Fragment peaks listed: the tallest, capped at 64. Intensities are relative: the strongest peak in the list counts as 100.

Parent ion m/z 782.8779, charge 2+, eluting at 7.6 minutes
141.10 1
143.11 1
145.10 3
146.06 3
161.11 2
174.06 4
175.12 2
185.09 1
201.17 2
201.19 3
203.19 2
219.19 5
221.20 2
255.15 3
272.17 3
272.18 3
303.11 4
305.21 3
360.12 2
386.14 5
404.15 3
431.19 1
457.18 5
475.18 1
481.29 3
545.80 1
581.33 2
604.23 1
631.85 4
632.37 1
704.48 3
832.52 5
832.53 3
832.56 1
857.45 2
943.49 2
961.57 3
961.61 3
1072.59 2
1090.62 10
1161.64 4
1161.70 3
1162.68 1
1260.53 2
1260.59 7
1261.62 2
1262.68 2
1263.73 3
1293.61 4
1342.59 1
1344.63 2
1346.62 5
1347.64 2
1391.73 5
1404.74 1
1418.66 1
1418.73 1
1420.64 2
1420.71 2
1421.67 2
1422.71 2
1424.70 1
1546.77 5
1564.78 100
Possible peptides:
1. (+42.01)-METAEEQK(+304.21)PR [99%]
PTMs: acetylation on the N-terminus and an iTRAQ 8-plex tag on K8 | Theoretical neutral mass: 1563.7870 Da | Mass error: -29.2 ppm | Protein match: Thioredoxin domain-containing protein (Ahy_A10g050952, A0A445BAY6) | Protein positions: 1-10 | Taxon: Arachis hypogaea | Neutral mass: 1563.741 Da | Stretches of unproven order: none
Assigned peaks:
141.10 1 ?
143.11 1 ?
145.10 3 ?
146.06 3 a1
161.11 2 ?
174.06 4 b1
175.12 2 y1
185.09 1 ?
201.17 2 ?
201.19 3 ?
203.19 2 ?
219.19 5 ?
221.20 2 ?
255.15 3 y2-NH3
272.17 3 y2
272.18 3 ?
303.11 4 b2
305.21 3 tag ion
360.12 2 ?
386.14 5 b3-H2O
404.15 3 b3
431.19 1 ?
457.18 5 b4-H2O
475.18 1 b4
481.29 3 y5²⁺
545.80 1 y6²⁺
581.33 2 y7²⁺
604.23 1 b5
631.85 4 y8²⁺
632.37 1 ?
704.48 3 y3
832.52 5 ?
832.53 3 y4
832.56 1 ?
857.45 2 ?
943.49 2 ?
961.57 3 y5
961.61 3 ?
1072.59 2 y6-H2O
1090.62 10 y6
1161.64 4 y7
1161.70 3 ?
1162.68 1 ?
1260.53 2 ?
1260.59 7 ?
1261.62 2 ?
1262.68 2 y8
1263.73 3 ?
1293.61 4 b8
1342.59 1 ?
1344.63 2 ?
1346.62 5 ?
1347.64 2 ?
1391.73 5 y9
1404.74 1 ?
1418.66 1 ?
1418.73 1 ?
1420.64 2 ?
1420.71 2 ?
1421.67 2 ?
1422.71 2 ?
1424.70 1 ?
1546.77 5 ?
1564.78 100 precursor

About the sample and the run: The analysed material came from Arachis hypogaea. Enzyme: trypsin. For these measurements the instrument was TripleTOF 5600.